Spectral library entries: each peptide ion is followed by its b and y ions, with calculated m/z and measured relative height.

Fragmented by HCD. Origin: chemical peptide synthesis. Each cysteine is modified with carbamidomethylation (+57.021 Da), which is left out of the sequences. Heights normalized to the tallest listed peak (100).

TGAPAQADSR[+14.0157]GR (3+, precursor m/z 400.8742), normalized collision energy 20
159.0764 16 [b2];
230.1135 10 [b3];
245.1482 9 [y4^2];
402.2096 2 [y7^2];
437.7281 5 [y8^2];
486.2545 100 [y9^2];
521.7731 17 [y10^2];
550.2838 21 [y11^2]

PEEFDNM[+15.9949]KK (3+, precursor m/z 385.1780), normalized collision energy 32
147.1128 73 [y1];
227.1026 100 [b2];
268.6467 10 [y4^2];
275.2078 34 [y2];
356.1452 97 [b3];
399.6944 15 [y6^2];
422.2432 33 [y3];
503.2137 24 [b4];
536.2861 27 [y4];
618.2406 16 [b5];
651.3130 25 [y5];
798.3815 9 [y6];
927.4241 3 [y7]

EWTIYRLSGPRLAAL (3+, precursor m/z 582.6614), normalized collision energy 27
132.1019 17 [y1];
203.1390 5 [y2];
316.1292 4 [b2];
527.3300 11 [y10^2];
608.8617 79 [y11^2];
640.4141 3 [y6];
665.4037 41 [y12^2];
697.4355 8 [y7];
715.9276 100 [y13^2];
772.4226 2 [b13^2];
784.4676 5 [y8];
807.9412 4 [b14^2];
808.9672 5 [y14^2];
897.5516 2 [y9]

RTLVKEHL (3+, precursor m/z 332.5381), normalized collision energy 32
132.1019 17 [y1];
258.1561 71 [b2];
269.1608 70 [y2];
364.2267 3 [b6^2];
371.2401 100 [b3];
398.2034 15 [y3];
432.7561 10 [b7^2];
470.3085 14 [b4];
526.2984 24 [y4];
598.4035 7 [b5];
625.3668 4 [y5];
727.4461 5 [b6]

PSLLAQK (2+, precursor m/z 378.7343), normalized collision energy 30
147.1128 27 [y1];
185.0921 30 [b2];
275.1714 20 [y2];
298.1761 22 [b3];
346.2085 36 [y3];
411.2602 14 [b4];
459.2926 29 [y4];
482.2973 8 [b5];
572.3766 37 [y5];
659.4086 100 [y6]

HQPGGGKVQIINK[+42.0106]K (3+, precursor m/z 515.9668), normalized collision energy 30
147.1128 3 [y1];
266.1248 46 [b2];
317.2183 6 [y2];
331.6721 1 [b7^2];
381.2063 3 [b8^2];
431.2613 10 [y3];
534.2419 3 [b6];
544.3453 11 [y4];
563.8508 3 [y10^2];
592.3615 8 [y11^2];
640.8879 100 [y12^2];
657.4294 10 [y5];
662.3369 2 [b7];
785.4880 8 [y6];
884.5564 5 [y7]

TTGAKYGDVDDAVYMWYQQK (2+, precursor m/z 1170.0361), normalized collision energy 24
275.1714 28 [y2];
331.1612 45 [b4];
403.2299 36 [y3];
459.2562 55 [b5];
566.2933 100 [y4];
622.3195 78 [b6];
679.3409 20 [b7];
752.3726 92 [y5];
794.3679 72 [b8];
883.4131 61 [y6];
893.4363 37 [b9];
1004.9591 45 [y16^2];
1008.4633 61 [b10];
1040.4777 16 [y17^2];
1046.4764 87 [y7];
1068.9884 69 [y18^2];
1096.9833 31 [b19^2];
1123.4902 64 [b11];
1145.5448 15 [y8];
1194.5273 27 [b12];
1216.5819 64 [y9];
1293.5957 74 [b13];
1331.6089 61 [y10];
1446.6359 48 [y11];
1456.6591 43 [b14];
1545.7042 58 [y12];
1587.6996 46 [b15];
1660.7312 20 [y13];
1717.7527 55 [y14];
1773.7788 23 [b16];
1880.8159 50 [y15];
1936.8422 8 [b17]

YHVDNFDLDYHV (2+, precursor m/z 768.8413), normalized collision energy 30
255.1452 32 [y2];
301.1295 100 [b2];
400.1979 26 [b3];
418.2085 21 [y3];
515.2249 7 [b4];
533.2354 6 [y4];
629.2678 5 [b5];
646.3195 8 [y5];
687.3097 27 [y11^2];
710.3018 5 [b11^2];
761.3464 5 [y6];
776.3362 4 [b6];
891.3632 7 [b7];
908.4149 4 [y7];
1004.4472 3 [b8];
1022.4578 8 [y8];
1119.4741 25 [b9];
1137.4847 19 [y9];
1236.5531 33 [y10];
1282.5375 12 [b10]

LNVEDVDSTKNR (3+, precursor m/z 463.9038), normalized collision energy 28
175.1190 3 [y1];
228.1343 49 [b2];
289.1619 6 [y2];
303.1719 8 [y5^2];
327.2027 3 [b3];
360.6854 11 [y6^2];
410.2196 20 [y7^2];
417.2568 5 [y3];
467.7331 62 [y8^2];
518.3045 7 [y4];
532.2543 77 [y9^2];
581.7886 100 [y10^2];
605.3365 22 [y5];
638.8101 54 [y11^2];
720.3635 37 [y6];
819.4319 11 [y7];
934.4589 26 [y8];
1063.5015 18 [y9]

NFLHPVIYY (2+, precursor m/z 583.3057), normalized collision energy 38
182.0812 87 [y1];
262.1186 29 [b2];
345.1445 40 [y2];
375.2027 35 [b3];
512.2616 100 [b4];
609.3143 26 [b5];
654.3497 5 [y5];
708.3828 63 [b6];
821.4669 40 [b7];
984.5302 3 [b8]

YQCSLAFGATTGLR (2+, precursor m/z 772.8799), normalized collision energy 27
175.1190 5 [y1];
292.1292 58 [b2];
345.2245 5 [y3];
446.2722 5 [y4];
452.1598 20 [b3];
539.1918 5 [b4];
547.3198 12 [y5];
618.3569 8 [y6];
627.3190 5 [y12^2];
652.2759 5 [b5];
675.3784 67 [y7];
691.3483 3 [y13^2];
723.3130 7 [b6];
822.4468 75 [y8];
870.3815 3 [b7];
893.4839 91 [y9];
1006.5680 27 [y10];
1093.6000 44 [y11];
1253.6307 100 [y12]

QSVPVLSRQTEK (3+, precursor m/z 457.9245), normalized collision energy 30
147.1128 15 [y1];
216.0979 4 [b2];
315.1663 1 [b3];
431.2431 12 [y7^2];
480.7773 11 [y8^2];
529.3036 100 [y9^2];
578.8379 9 [y10^2];
613.3304 3 [b11^2];
622.3539 4 [y11^2];
661.3628 1 [y5];
748.3948 9 [y6];
861.4789 15 [y7];
960.5472 5 [y8];
1057.6000 2 [y9]

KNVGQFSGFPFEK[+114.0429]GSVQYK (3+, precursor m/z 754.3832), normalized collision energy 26
147.1128 7 [y1];
310.1761 12 [y2];
342.2136 17 [b3];
399.2350 3 [b4];
438.2347 7 [y3];
462.2509 6 [y7^2];
483.2456 3 [b9^2];
526.7722 5 [y8^2];
527.2936 7 [b5];
531.7720 3 [b10^2];
537.3031 3 [y4];
600.3064 2 [y9^2];
605.3062 1 [b11^2];
624.3351 4 [y5];
648.8328 100 [y10^2];
674.3621 7 [b6];
681.3566 35 [y6];
722.3670 9 [y11^2];
750.8777 2 [y12^2];
761.3940 6 [b7];
790.8964 7 [b13^2];
794.3937 6 [y13^2];
818.4155 21 [b8];
819.4072 8 [b14^2];
862.9232 2 [b15^2];
867.9279 9 [y14^2];
923.4945 16 [y7];
931.9572 3 [y15^2];
960.4680 33 [y16^2];
965.4839 44 [b9];
976.4867 3 [b17^2];
1010.0021 4 [y17^2];
1052.5371 14 [y8];
1199.6055 9 [y9];
1209.6051 4 [b11];
1296.6583 31 [y10];
1338.6477 1 [b12];
1500.7482 3 [y12]

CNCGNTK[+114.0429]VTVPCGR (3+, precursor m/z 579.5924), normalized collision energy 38
175.1190 14 [y1];
232.1404 6 [y2];
245.1156 16 [y4^2];
275.0808 16 [b2];
392.1711 8 [y3];
435.1115 10 [b3];
489.2238 100 [y4];
588.2922 18 [y5];
606.1759 5 [b5];
689.3399 69 [y6];
707.2236 11 [b6];
788.4083 39 [y7]